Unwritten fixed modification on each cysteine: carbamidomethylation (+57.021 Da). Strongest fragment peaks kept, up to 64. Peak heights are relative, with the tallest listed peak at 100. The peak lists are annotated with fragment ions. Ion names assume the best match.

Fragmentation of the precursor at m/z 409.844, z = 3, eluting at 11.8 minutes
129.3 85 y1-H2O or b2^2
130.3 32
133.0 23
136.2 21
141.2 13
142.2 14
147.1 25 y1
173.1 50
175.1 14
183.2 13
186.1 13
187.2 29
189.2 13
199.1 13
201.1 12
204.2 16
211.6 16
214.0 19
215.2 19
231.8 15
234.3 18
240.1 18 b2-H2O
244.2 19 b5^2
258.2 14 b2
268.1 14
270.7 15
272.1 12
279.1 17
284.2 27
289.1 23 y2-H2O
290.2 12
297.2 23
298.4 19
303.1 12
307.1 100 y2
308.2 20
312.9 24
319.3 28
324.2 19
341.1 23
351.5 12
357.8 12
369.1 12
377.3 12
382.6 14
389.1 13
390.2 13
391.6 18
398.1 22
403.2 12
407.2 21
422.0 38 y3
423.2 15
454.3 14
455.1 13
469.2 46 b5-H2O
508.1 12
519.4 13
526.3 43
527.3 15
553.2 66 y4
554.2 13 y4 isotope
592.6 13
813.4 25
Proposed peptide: EKTGAGMMDCK (prob. 0.99)
Mods: only the fixed ones
Formula: C47H82N14O18S3
Monoisotopic mass: 1226.5094 Da
Bond coverage: 6 of 10
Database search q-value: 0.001
Neutral mass: 1226.510 Da

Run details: Derived from Methylorubrum extorquens PA1. The sample: strain: PA1; material: bacterial cells. Proteins were cut into peptides with trypsin. MS instrument: Orbitrap Fusion | fragmentation: HCD. The fragment scans are low resolution (about ±0.5 m/z).